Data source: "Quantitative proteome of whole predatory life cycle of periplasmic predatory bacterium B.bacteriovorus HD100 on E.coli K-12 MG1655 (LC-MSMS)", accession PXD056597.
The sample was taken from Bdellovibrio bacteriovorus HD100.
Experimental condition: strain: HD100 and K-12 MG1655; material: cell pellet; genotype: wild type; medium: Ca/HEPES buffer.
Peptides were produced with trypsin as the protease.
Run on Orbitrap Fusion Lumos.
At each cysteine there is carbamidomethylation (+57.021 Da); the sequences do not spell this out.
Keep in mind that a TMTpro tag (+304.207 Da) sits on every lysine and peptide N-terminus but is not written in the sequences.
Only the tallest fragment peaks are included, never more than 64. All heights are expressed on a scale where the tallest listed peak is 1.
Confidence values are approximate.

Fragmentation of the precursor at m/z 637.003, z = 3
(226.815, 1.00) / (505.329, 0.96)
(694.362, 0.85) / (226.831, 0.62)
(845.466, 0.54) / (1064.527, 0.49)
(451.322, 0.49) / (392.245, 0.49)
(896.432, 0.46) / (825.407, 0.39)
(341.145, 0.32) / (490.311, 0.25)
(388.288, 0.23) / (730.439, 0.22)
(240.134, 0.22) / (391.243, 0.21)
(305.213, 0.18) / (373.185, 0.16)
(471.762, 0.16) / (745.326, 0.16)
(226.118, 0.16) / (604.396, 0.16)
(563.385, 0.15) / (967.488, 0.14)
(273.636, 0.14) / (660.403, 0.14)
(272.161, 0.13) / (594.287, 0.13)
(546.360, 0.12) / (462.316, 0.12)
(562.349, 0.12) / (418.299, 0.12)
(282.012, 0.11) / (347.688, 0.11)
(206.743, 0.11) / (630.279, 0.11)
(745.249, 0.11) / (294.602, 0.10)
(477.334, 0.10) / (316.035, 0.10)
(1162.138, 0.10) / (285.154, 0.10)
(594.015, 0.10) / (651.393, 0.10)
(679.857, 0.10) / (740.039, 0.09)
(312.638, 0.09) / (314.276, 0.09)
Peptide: SLPQDPAAMPFQFR
Certainty: 0.99
Other possibilities: none close
Mods: only the fixed ones; Molecular formula: C81[13C]7H134N20[15N]2O23S; Monoisotopic mass: 1907.9888 Da; Matched intensity: 50%; Backbone bonds with an ion: 8 of 13; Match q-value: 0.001; Source protein: Phytoene synthase (pys, Q6MMB1); Protein's organism: Bdellovibrio bacteriovorus
Annotated peaks:
694.362  y(5)
347.688  y(5)(2+)
825.407  y(6)
896.432  y(7)
967.488  y(8)
1064.527  y(9)
392.245  b(1)
505.329  b(2)
730.439  b(4)
845.466  b(5)
477.334  a(2)
226.118  internal PQ
240.134  internal PAA
341.145  internal PQD
373.185  internal PFQ
305.213  whole tag